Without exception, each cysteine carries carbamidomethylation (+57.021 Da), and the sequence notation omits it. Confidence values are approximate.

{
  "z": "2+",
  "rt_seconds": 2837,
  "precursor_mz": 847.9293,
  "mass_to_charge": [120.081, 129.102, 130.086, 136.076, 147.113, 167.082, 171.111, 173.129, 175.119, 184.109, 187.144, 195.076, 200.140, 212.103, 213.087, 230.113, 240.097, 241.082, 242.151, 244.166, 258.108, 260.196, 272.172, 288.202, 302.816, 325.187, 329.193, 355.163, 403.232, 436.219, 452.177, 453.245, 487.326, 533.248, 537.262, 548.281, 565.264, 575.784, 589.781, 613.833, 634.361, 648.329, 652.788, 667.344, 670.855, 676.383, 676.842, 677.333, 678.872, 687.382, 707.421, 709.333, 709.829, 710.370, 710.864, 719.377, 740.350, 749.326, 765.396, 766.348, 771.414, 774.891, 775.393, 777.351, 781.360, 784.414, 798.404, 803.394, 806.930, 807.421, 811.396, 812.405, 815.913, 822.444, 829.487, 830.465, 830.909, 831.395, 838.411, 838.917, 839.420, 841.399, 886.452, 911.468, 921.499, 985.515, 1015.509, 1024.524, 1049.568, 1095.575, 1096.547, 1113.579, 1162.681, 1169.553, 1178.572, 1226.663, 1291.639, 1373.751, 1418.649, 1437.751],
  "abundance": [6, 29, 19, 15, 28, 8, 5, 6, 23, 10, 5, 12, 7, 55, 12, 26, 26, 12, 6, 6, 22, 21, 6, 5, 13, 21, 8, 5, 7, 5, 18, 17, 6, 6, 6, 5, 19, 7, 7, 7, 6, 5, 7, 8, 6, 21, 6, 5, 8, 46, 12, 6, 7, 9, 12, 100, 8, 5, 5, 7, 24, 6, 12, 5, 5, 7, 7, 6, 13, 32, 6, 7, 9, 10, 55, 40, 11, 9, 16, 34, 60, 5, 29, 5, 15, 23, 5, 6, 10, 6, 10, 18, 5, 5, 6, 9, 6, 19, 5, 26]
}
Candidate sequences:
1. QEPNLQVDHM[Oxidation]NLLK | 99%
PTMs: oxidation on M10
Molecular formula: C72H119N21O24S
Theoretical neutral mass: 1693.8458 Da
Error: -1.0 ppm
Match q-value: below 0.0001
Species: Mus musculus
Order not shown by the fragments: Q1-E2, N11-L12
Fragment assignments:
m/z 129.102: y1-H2O
m/z 130.086: y1-NH3
m/z 147.113: y1
m/z 184.109: int. PN-CO
m/z 212.103: int. PN
m/z 230.113: a2
m/z 240.097: b2-H2O
m/z 241.082: b2-NH3
m/z 242.151: int. LQ
m/z 258.108: b2
m/z 260.196: y2
m/z 325.187: int. PNL
m/z 355.163: b3
m/z 452.177: b4-NH3
m/z 453.245: int. PNLQ
m/z 487.326: y4
m/z 548.281: y9-H2O++
m/z 565.264: b5-NH3
m/z 613.833: y10++
m/z 634.361: y5
m/z 652.788: b11-H2O++
m/z 667.344: int. PNLQVD
m/z 670.855: y11++
m/z 687.382: y12-CH4SO++
m/z 707.421: y6-CH4SO
m/z 709.333: b12-H2O++
m/z 709.829: b12-NH3++
m/z 710.370: y12-H2O++
m/z 710.864: y12-NH3++
m/z 719.377: y12++
m/z 771.414: y6
m/z 774.891: b13++
m/z 775.393: y13-NH3++
m/z 822.444: y7-CH4SO
m/z 838.917: precursor-H2O++
m/z 839.420: precursor-NH3++
m/z 886.452: y7
m/z 985.515: y8
m/z 1095.575: y9-H2O
m/z 1096.547: y9-NH3
m/z 1113.579: y9
m/z 1226.663: y10
m/z 1373.751: y12-CH4SO
m/z 1418.649: b12-NH3
m/z 1437.751: y12

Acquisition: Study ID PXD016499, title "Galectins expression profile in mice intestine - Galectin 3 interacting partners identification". organism=Mus musculus. Sample conditions: strain: C57BL/6; material: jejunum enterocytes. The digestion used trypsin. Note that fragmentation was by HCD.